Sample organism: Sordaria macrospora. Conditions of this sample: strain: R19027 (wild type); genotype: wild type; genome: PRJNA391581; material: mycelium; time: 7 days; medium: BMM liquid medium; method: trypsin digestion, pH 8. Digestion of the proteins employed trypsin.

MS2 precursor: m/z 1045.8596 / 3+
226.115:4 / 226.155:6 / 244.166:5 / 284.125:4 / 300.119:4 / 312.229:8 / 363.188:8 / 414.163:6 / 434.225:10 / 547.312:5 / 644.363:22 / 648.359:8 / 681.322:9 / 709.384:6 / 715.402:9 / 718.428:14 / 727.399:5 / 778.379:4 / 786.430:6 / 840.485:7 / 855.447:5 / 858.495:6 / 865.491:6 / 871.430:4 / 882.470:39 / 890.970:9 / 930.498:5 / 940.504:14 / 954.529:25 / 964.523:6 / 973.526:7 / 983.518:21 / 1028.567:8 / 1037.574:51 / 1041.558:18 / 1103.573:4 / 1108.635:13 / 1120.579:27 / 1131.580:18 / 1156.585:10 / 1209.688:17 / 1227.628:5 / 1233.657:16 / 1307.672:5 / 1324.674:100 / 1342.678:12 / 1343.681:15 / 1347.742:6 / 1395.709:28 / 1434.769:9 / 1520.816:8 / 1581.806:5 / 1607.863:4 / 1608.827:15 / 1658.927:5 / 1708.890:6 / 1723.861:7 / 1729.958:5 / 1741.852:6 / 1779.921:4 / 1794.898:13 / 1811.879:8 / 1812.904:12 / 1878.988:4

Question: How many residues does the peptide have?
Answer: 32 amino acid residues.

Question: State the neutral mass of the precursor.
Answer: 3134.557 Da, obtained as 3 × (m/z − 1.00728).

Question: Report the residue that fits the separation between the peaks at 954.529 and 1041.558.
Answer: Gap 87.029: serine (S), residue mass 87.032.

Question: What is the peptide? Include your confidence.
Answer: PKPQPVAPDSNPNPDSVAPADSPAAAPTTTPK 99%

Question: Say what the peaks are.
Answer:
* 1324.674 = y14
* 1395.709 = y15
* 954.529 = y10
* 644.363 = y6
* 1131.580 = b11
* 1041.558 = y11
* 1343.681 = b13 isotope
* 718.428 = b7
* 1794.898 = b18-NH3
* 1342.678 = b13
* 1156.585 = y12
* 715.402 = y7
* 1811.879 = b18
* 786.430 = y8
* 226.155 = b2
* 414.163 = int. PDSN
* 1581.806 = y17
* 547.312 = y5
* 1227.628 = y13
* 1307.672 = y14-NH3
* 244.166 = y2
* 930.498 = b9
* 300.119 = int. PDS
* 284.125 = int. APD

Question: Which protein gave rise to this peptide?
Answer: 3'-5' exonuclease domain-containing protein (SMACR_02615, A0A8S9A3N0), residues 546 to 577.